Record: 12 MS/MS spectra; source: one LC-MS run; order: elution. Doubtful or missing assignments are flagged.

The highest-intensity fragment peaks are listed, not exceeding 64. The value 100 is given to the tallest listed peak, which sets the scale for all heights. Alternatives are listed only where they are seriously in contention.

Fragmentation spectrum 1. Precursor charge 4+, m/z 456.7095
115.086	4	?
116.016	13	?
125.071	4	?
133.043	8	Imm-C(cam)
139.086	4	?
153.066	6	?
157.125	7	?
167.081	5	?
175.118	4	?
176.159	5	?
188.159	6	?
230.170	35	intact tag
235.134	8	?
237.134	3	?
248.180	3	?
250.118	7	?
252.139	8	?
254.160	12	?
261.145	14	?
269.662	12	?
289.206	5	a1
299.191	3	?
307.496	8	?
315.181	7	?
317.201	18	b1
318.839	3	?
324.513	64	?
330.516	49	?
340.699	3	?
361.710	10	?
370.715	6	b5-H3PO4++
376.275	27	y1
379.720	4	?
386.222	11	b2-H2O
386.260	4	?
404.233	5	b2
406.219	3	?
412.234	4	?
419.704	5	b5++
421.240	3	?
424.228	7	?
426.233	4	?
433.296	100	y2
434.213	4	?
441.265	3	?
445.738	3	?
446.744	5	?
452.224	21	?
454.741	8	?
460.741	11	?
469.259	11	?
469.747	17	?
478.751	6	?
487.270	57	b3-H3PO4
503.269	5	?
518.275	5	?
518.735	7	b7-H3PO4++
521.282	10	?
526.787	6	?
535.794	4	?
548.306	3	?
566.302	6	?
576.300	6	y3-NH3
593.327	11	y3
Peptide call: (tmt)-SST(ph)PRES(ph)PC(cam)GK(tmt)
Chance of being right: 95%
Other possibilities: nothing close

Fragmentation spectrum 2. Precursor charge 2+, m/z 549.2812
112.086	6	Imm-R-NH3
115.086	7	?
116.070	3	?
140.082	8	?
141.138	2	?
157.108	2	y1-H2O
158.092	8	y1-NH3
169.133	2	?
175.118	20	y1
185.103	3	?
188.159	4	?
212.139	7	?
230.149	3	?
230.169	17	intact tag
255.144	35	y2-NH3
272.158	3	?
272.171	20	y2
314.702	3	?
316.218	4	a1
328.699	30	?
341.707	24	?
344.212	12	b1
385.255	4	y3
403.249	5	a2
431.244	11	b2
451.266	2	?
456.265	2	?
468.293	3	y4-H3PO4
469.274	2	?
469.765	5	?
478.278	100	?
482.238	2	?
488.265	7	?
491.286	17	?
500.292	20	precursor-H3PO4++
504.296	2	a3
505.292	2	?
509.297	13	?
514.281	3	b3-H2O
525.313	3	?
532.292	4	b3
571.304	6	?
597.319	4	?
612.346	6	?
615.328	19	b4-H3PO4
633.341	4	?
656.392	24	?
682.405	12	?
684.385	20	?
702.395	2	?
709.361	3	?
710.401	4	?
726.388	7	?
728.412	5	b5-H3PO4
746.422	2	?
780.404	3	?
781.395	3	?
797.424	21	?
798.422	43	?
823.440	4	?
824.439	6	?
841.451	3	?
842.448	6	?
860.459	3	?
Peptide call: (tmt)-NSTT(ph)LPR
Chance of being right: 95%
Other possibilities: nothing close

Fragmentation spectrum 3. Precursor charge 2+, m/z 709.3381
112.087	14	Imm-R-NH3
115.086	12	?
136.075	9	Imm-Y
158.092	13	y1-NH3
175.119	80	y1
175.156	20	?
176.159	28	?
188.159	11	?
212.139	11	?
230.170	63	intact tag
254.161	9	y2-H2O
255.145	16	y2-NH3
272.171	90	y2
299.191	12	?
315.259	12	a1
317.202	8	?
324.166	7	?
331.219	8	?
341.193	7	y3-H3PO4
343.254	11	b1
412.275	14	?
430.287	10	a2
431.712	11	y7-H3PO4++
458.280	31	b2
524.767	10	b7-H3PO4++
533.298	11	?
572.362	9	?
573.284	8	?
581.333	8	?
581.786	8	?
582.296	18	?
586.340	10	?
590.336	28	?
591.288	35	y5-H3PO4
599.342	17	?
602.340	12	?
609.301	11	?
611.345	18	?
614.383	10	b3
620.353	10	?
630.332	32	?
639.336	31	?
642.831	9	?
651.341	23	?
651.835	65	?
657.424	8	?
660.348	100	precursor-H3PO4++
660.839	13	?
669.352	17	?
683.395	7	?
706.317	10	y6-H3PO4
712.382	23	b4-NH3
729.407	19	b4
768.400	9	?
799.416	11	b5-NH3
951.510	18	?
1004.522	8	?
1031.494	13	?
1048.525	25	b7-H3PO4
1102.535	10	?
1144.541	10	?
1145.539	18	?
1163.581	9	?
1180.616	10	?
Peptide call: (tmt)-IDRDSYS(ph)PR
Chance of being right: 99%
Other possibilities: nothing close

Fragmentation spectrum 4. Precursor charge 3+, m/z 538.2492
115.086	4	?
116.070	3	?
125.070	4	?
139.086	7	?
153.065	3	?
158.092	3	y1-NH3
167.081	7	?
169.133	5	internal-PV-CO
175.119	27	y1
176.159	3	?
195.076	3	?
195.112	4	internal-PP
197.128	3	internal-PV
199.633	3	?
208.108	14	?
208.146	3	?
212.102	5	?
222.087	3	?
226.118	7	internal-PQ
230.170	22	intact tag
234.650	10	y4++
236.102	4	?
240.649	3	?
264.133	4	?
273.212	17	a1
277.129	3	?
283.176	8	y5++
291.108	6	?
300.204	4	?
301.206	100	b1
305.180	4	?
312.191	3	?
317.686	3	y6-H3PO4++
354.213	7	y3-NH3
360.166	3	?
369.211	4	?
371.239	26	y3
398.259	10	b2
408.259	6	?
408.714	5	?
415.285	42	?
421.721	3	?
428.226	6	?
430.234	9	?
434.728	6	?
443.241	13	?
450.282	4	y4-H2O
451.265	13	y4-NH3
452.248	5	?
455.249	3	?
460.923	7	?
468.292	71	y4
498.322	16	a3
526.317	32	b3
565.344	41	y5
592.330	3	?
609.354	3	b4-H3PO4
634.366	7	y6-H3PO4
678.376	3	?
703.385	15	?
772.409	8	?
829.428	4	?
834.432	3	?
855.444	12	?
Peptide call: (tmt)-APQT(ph)SSS(ph)PPPVR
Chance of being right: 75%
Other possibilities: (tmt)-APQTS(ph)SS(ph)PPPVR 10%; (tmt)-APQTSS(ph)S(ph)PPPVR 10%
The site of the modification is ambiguous.

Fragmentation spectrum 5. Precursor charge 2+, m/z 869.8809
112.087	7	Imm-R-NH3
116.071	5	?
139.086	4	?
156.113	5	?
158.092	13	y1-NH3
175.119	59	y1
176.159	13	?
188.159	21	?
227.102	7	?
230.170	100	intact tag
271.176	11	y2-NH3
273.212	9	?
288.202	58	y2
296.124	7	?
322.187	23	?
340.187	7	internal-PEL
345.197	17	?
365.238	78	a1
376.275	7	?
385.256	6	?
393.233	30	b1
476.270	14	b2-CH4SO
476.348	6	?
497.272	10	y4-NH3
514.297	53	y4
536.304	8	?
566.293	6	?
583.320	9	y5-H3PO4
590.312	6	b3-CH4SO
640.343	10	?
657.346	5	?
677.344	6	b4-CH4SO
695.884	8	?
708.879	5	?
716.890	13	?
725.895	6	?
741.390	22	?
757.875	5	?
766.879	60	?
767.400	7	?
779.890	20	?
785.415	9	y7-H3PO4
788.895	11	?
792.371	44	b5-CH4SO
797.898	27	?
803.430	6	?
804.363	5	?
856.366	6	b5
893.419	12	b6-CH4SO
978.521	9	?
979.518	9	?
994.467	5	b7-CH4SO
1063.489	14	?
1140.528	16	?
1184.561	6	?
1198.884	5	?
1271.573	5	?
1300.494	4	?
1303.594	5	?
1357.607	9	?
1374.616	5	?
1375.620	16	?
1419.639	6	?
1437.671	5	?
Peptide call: (tmt)-YM(ox)NSDTTS(ph)PELR
Chance of being right: 85%
Other possibilities: (tmt)-YM(ox)NSDT(ph)TSPELR 5%
The site of the modification is ambiguous.

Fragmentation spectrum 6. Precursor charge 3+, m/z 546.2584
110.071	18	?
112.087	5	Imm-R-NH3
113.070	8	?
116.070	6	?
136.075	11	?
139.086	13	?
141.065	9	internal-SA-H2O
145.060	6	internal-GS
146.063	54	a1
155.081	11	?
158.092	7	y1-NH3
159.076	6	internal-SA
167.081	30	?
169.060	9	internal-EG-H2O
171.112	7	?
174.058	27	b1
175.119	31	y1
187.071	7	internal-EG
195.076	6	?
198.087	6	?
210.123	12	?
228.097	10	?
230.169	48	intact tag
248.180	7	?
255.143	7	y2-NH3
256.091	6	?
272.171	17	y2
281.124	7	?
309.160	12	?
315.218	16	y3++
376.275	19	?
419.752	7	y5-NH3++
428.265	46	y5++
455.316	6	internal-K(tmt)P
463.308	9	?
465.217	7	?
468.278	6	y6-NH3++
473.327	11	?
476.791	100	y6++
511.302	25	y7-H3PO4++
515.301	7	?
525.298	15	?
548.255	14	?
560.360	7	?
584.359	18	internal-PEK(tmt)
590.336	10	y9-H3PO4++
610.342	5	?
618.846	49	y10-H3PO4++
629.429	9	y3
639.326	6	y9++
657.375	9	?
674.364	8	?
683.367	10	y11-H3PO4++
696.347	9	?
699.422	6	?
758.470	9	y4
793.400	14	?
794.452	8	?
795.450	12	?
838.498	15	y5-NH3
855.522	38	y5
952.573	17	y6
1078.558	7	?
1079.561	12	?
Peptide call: (ac)-MEGSAS(ph)PPEK(tmt)PR
Chance of being right: 95%
Other possibilities: nothing close

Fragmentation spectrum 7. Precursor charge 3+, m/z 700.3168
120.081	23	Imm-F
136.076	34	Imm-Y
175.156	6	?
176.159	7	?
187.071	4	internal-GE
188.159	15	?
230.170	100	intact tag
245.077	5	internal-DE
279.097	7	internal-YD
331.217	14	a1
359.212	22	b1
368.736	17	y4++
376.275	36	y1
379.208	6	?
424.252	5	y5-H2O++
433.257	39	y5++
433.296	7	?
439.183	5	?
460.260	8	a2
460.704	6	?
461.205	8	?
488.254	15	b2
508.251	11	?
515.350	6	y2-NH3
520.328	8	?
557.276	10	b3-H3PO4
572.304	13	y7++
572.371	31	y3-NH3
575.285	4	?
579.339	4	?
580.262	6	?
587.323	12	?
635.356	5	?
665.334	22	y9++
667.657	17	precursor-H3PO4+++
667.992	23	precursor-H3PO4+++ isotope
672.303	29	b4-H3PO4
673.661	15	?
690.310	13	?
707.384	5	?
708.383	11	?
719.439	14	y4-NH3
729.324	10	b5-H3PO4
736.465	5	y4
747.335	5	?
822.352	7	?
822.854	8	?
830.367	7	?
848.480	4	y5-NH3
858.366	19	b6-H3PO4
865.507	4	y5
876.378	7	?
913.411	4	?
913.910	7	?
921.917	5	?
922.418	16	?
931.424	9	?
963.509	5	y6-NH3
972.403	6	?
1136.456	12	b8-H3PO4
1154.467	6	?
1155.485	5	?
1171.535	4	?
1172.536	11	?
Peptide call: (tmt)-EES(ph)DGEYDEFGRK(tmt)
Chance of being right: 65%
Other possibilities: (tmt)-EESDGEY(ph)DEFGRK(tmt) 30%
The site of the modification is ambiguous.

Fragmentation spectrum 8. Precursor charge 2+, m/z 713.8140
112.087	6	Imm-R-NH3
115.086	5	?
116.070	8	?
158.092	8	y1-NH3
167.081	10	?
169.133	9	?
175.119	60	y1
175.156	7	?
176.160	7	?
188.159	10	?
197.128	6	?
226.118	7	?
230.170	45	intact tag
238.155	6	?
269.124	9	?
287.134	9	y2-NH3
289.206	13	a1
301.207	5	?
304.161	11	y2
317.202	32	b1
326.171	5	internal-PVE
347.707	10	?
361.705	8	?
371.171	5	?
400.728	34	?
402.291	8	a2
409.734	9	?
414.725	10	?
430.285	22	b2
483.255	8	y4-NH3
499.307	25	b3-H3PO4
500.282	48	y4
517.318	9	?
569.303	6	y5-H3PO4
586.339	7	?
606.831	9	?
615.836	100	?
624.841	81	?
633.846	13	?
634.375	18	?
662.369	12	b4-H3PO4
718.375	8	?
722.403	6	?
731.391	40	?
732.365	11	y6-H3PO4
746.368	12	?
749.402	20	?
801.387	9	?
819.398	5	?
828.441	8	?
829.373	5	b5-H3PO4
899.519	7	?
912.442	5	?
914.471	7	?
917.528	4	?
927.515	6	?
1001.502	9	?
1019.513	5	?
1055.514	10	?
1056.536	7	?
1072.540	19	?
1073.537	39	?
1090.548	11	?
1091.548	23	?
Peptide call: (tmt)-SLS(ph)YS(ph)PVER
Chance of being right: 98%
Other possibilities: nothing close

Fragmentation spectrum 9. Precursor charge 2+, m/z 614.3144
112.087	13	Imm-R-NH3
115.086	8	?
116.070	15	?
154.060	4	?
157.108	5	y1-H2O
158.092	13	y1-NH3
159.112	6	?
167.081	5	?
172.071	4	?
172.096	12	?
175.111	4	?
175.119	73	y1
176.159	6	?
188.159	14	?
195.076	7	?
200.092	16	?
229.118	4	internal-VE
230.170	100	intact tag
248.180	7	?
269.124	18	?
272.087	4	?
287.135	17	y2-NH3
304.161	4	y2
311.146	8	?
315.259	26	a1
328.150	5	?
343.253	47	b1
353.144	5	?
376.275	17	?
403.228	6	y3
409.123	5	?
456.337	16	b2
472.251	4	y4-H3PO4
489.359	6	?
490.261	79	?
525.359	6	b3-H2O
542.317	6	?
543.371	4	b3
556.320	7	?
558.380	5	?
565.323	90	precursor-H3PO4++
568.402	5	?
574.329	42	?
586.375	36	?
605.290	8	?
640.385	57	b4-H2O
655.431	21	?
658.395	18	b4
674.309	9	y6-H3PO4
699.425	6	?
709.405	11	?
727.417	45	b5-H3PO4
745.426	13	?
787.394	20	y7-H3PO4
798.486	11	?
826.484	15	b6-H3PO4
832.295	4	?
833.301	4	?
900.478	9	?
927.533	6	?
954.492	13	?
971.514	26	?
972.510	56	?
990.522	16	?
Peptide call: (tmt)-LISDS(ph)VER
Chance of being right: 55%
Other possibilities: (tmt)-LIS(ph)DSVER 45%
The site of the modification is ambiguous.

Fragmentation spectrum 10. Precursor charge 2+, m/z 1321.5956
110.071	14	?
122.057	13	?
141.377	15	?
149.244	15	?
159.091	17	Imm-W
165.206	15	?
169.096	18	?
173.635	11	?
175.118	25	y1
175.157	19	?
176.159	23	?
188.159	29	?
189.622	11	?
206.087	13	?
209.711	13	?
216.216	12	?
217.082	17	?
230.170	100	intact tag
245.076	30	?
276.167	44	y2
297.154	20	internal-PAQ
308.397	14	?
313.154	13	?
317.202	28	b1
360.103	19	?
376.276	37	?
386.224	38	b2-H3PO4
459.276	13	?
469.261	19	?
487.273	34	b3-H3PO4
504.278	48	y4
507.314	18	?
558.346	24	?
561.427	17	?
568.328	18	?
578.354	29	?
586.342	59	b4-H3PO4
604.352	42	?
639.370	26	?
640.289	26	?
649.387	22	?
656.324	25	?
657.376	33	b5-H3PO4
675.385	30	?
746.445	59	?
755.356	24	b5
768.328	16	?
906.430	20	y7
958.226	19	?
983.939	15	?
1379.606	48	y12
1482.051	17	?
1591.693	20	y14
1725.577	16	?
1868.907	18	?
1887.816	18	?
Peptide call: (tmt)-SS(ph)TVAPAQPDGAESEWTDVETR
Chance of being right: 70%
Other possibilities: (tmt)-SST(ph)VAPAQPDGAESEWTDVETR 20%; (tmt)-S(ph)STVAPAQPDGAESEWTDVETR 5%
The site of the modification is ambiguous.

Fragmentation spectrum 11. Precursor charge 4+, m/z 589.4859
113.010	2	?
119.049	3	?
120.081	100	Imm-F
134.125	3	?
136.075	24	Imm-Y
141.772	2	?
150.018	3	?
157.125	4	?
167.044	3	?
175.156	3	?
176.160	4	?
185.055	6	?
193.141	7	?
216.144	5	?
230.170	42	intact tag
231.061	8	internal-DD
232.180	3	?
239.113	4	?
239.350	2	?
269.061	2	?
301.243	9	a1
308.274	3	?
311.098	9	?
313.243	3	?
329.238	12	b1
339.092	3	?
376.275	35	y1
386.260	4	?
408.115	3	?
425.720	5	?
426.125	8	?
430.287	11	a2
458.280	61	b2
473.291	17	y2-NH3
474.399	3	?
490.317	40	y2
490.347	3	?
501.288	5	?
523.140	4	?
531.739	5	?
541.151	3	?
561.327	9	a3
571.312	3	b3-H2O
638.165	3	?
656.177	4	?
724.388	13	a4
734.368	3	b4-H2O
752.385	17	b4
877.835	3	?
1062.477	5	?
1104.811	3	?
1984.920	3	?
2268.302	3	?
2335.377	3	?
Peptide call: (tmt)-VEMYS(ph)GS(ph)DDDDDFNK(tmt)
Chance of being right: 85%
Other possibilities: another sequence or form 15%

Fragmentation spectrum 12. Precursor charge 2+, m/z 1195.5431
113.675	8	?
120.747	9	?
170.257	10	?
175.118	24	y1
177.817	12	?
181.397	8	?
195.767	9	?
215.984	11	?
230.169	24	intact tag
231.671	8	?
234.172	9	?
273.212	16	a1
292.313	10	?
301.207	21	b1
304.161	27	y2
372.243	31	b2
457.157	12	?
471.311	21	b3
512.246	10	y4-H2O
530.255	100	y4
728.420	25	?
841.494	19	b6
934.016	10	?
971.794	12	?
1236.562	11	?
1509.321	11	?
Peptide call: (tmt)-AAVQELSS(ph)S(ph)ILAGEDPEER
Chance of being right: 30%
Other possibilities: (tmt)-AAVQELS(ph)S(ph)SILAGEDPEER 30%; (tmt)-AAVQELS(ph)SS(ph)ILAGEDPEER 25%
The site of the modification is ambiguous.

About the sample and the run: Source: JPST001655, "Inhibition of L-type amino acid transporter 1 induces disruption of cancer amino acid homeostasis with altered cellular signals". Derived from Homo sapiens. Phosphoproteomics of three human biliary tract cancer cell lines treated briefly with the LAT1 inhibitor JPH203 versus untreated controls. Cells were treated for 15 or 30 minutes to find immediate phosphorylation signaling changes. Sample details: material: biliary tract cancer cells; strain: KKU-100; time: 30 min; extract: Fe(III)-IMAC phosphopeptide enrichment. enzyme=trypsin. MS used: Q Exactive.